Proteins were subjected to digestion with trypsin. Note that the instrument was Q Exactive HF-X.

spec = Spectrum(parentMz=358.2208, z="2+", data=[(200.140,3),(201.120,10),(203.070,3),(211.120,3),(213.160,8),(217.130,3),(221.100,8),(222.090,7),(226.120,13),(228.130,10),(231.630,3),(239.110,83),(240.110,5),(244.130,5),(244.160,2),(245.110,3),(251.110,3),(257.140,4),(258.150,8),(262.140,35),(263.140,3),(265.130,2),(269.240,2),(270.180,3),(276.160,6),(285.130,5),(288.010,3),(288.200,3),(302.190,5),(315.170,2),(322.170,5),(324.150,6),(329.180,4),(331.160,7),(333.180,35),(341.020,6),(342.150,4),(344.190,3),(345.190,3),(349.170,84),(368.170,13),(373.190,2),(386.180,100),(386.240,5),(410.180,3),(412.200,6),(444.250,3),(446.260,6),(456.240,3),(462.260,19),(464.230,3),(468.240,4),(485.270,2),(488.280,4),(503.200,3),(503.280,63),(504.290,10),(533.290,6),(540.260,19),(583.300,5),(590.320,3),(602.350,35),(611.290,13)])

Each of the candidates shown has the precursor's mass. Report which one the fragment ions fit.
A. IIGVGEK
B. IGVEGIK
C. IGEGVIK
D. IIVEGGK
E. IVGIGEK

IVGIGEK (E). Matched b and y fragment ions: 3 for A, 4 for B, 2 for C, 1 for D and 7 for E.

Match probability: 98%
Annotation:
276.160  y2 +EK
333.180  y3 +G
446.260  y4 +I
503.280  y5 +G
602.350  y6 +V
213.160  b2 +IV
270.180  b3 +G
258.150  y2-H2O
315.170  y3-H2O
485.270  y5-H2O